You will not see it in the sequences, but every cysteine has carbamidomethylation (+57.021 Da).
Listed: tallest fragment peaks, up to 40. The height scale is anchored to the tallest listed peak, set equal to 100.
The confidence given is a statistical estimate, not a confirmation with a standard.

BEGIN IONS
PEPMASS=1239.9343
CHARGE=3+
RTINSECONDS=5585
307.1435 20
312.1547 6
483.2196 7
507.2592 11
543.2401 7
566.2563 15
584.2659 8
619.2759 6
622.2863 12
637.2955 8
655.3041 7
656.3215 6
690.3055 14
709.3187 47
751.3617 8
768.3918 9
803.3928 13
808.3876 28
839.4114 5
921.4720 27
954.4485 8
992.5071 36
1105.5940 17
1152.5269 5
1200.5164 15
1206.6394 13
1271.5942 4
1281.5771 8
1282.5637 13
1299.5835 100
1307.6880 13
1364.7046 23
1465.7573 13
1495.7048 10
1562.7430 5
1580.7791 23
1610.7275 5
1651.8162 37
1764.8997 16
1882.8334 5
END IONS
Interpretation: FPSESAAINGEN[-17.0265]VPVDGNTAIADTGTTLALVSDTVCK [doubtful, 35%] / FPSESAAIN[-17.0265]GENVPVDGNTAIADTGTTLALVSDTVCK [doubtful, 35%]
Measured neutral mass: 3716.781 Da
Fragment ions (first sequence): y2 = 307.1435, internal PVD = 312.1547, internal PVDGN = 483.2196, y4 = 507.2592, internal PSESAA = 543.2401, internal PVDGNT = 584.2659, b6 = 619.2759, y5 = 622.2863, b7 = 690.3055, y6 = 709.3187, b8 = 803.3928, y7 = 808.3876, y8 = 921.4720, y9 = 992.5071, y10 = 1105.5940, b12 = 1200.5164, y11 = 1206.6394, a13 = 1271.5942, b13-H2O = 1281.5771, b13-NH3 = 1282.5637, b13 = 1299.5835, y12 = 1307.6880, y13 = 1364.7046, y14 = 1465.7573, b15 = 1495.7048, y15 = 1580.7791, b16 = 1610.7275, y16 = 1651.8162, y17 = 1764.8997, b19 = 1882.8334

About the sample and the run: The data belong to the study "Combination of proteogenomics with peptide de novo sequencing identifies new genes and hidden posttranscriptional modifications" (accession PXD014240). Sample species: Sordaria macrospora. Conditions of this sample: strain: R19027 (wild type); genotype: wild type; genome: PRJNA391581; material: mycelium; time: 7 days; medium: BMM liquid medium; method: trypsin digestion, pH 8. Protein digestion was performed with trypsin.